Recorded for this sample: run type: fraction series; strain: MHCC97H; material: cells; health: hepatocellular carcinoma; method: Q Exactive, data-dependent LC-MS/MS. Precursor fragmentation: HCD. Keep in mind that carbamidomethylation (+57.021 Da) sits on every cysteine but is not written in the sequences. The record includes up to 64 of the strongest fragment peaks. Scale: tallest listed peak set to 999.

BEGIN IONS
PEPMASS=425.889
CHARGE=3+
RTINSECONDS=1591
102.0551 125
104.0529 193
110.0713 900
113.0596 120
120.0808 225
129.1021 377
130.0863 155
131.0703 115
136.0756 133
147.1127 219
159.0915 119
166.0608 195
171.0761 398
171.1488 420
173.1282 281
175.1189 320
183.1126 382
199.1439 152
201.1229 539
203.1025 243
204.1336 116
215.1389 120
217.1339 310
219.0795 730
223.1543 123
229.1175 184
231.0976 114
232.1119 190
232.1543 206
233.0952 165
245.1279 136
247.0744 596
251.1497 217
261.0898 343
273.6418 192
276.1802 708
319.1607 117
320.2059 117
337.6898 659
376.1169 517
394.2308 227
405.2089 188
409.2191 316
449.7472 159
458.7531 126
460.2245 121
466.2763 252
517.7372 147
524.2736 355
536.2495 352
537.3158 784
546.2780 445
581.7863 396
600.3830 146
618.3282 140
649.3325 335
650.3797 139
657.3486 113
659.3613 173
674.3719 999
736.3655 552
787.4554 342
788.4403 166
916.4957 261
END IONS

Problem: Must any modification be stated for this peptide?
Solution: No, none to report.

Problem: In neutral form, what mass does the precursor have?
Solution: 1274.645 Da, which is the difference m/z − 1.00728 multiplied by 3.

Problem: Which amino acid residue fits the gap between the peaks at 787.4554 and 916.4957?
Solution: Gap of 129.0403 observed, consistent with residue mass 129.0426 for glutamate (E).

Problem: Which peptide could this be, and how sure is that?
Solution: LDMEIHAYRK
Probability: 99%

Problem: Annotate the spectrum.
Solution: 102.0551 [immonium E], 104.0529 [immonium M], 110.0713 [immonium H], 129.1021 [y1-H2O], 130.0863 [y1-NH3], 136.0756 [immonium Y], 147.1127 [y1], 201.1229 [a2], 229.1175 [b2], 337.6898 [y5²⁺], 376.1169 [internal DME], 394.2308 [y6²⁺], 449.7472 [y7-H2O²⁺], 458.7531 [y7²⁺], 466.2763 [y3], 524.2736 [y8²⁺], 537.3158 [y4], 581.7863 [y9²⁺], 657.3486 [y5-NH3], 674.3719 [y5], 787.4554 [y6], 916.4957 [y7]

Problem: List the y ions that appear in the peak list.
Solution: y1, y3, y4, y5, y6, y7, y8 and y9.

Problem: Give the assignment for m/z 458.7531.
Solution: m/z 458.7531 corresponds to y7²⁺, i.e. the last 7 residues (EIHAYRK), charge 2+.